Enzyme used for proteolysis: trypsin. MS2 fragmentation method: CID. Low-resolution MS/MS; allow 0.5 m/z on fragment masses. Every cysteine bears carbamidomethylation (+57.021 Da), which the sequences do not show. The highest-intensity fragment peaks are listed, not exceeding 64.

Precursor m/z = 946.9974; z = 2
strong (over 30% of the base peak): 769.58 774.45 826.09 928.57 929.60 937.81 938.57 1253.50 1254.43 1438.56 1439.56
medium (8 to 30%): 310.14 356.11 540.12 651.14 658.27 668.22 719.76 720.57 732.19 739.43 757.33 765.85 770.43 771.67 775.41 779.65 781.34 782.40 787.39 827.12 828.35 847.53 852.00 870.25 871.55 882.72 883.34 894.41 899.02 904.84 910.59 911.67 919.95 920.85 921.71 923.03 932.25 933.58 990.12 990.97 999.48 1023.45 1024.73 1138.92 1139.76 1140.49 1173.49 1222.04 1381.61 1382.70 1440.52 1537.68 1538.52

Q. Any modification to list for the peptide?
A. No modification to report.

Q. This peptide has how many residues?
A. 16 residues.

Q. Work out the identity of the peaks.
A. y2 310.14, y4 540.12, y5 668.22, y6 781.34, y7 894.41, y8 1023.45, y10 1253.50, y11 1381.61, y12 1438.56, y12(2+) 719.76, y13 1537.68, y13(2+) 769.58, y14(2+) 826.09, y15(2+) 882.72, b3 356.11, b8 870.25, b9 999.48, y5-17 651.14, parent-18(2+) 937.81, y6+i 782.40, y10+i 1254.43, y11+i 1382.70, y12+i 1439.56, y13+i 1538.52

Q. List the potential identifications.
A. ELIVGKDDELLQTEYK
Est. probability: 99%

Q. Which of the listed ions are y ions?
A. y2, y4, y5, y6, y7, y8, y10, y11, y12, y13, y14 and y15.